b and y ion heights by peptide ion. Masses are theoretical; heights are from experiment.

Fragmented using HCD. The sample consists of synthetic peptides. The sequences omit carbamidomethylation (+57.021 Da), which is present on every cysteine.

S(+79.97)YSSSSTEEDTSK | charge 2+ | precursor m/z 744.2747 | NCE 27
<pre>
147.113   8 <y1>
234.145   17 <y2>
331.069   54 <b2>
335.193   25 <y3>
418.101   27 <b3>
450.219   20 <y4>
579.262   25 <y5>
708.305   22 <y6>
809.352   31 <y7>
896.384   74 <y8>
983.416   93 <y9>
1070.448   100 <y10>
1157.480   82 <y11>
</pre>

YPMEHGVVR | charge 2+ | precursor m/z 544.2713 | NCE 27
<pre>
175.119   4 <y1>
261.123   8 <b2>
274.187   1 <y2>
284.172   2 <y5²⁺>
358.147   2 <b6²⁺>
392.164   2 <b3>
414.213   12 <y7²⁺>
430.277   8 <y4>
462.740   100 <y8²⁺>
521.206   5 <b4>
567.336   15 <y5>
658.265   2 <b5>
696.379   11 <y6>
827.419   18 <y7>
913.424   2 <b8>
924.472   5 <y8>
</pre>

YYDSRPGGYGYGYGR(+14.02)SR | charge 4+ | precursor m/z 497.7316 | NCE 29
<pre>
327.134   2 <b2>
435.211   1 <y12³⁺>
465.233   2 <y8²⁺>
487.244   2 <y13³⁺>
516.255   60 <y14³⁺>
554.597   100 <y15³⁺>
603.786   1 <y11²⁺>
608.952   70 <y16³⁺>
652.313   10 <y12²⁺>
</pre>

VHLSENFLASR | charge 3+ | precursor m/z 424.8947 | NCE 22
<pre>
175.119   4 <y1>
223.640   7 <y4²⁺>
237.135   4 <b2>
262.151   11 <y2>
297.174   3 <y5²⁺>
333.188   100 <y3>
340.672   4 <b6²⁺>
350.219   5 <b3>
414.206   7 <b7²⁺>
437.251   3 <b4>
446.272   49 <y4>
566.293   8 <b5>
593.341   8 <y5>
680.336   48 <b6>
827.405   40 <b7>
</pre>